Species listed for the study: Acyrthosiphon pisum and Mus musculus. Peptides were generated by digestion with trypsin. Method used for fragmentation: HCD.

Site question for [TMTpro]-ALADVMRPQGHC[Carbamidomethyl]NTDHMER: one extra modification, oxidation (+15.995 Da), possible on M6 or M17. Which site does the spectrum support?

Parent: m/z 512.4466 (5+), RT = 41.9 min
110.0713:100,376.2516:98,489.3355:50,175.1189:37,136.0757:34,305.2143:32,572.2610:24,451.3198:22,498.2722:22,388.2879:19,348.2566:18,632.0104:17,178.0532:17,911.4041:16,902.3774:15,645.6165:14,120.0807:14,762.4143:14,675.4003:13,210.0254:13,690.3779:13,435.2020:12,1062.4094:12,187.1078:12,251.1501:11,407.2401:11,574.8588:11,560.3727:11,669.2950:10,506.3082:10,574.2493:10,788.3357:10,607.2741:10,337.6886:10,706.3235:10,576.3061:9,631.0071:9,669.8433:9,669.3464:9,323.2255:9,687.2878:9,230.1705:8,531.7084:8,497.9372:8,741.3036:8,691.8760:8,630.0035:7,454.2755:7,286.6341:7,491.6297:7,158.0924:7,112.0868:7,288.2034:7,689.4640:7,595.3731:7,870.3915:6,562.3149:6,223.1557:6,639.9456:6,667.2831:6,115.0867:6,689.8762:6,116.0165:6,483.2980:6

The modification is placed on M6, which gives [TMTpro]-ALADVM[Oxidation]RPQGHC[Carbamidomethyl]NTDHMER. M6 fits y3 at 435.2020, y4 at 572.2610 and y7 at 902.3774; the alternative, M17, fails to.

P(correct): 99%
Peaks accounted for: 175.1189 = y1 | 435.2020 = y3 | 572.2610 = y4 | 286.6341 = y4++ | 687.2878 = y5 | 788.3357 = y6 | 902.3774 = y7 | 1062.4094 = y8 | 531.7084 = y8++ | 741.3036 = y12++ | 376.2516 = b1 | 489.3355 = b2 | 560.3727 = b3 | 675.4003 = b4 | 158.0924 = y1-NH3 | 348.2566 = a1 | 110.0713 = H immonium | 112.0868 = R-NH3 immonium | 305.2143 = tag ion